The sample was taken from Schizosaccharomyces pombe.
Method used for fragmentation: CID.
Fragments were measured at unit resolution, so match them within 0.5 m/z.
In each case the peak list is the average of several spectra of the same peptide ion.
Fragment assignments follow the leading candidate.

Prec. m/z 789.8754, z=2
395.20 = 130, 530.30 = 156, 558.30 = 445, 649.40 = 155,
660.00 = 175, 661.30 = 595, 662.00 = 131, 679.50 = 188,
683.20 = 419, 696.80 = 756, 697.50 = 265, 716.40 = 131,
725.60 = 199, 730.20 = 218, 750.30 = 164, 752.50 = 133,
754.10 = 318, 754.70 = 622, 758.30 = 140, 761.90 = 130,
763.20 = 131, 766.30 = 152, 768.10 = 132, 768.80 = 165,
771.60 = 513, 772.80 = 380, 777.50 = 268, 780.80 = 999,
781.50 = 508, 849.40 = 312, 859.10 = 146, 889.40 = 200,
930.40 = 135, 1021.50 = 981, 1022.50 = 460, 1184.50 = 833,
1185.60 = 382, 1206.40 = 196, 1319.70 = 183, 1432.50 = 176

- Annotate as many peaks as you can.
  y5+ 649.40 | y7+ 849.40 | y9+ 1021.50 | y10+ 1184.50 | y11++ 661.30 | y12++ 696.80 | b4+ 395.20 | b5+ 558.30 | b7+ 730.20 | b9+ 930.40 | b11+ 1206.40 | b13+ 1432.50 | y13-H2O++ 752.50 | a5+ or b10-H2O++ 530.30 | precursor-H2O++ 780.80 | y9+ isotope 1022.50 | y10+ isotope 1185.60

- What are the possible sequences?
  GEAHYGDEAFELLK
Confidence in the match: secure
Other possibilities: none

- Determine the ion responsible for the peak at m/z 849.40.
  It is y7+ at m/z 849.40: the last 7 residues (EAFELLK), charge 1+.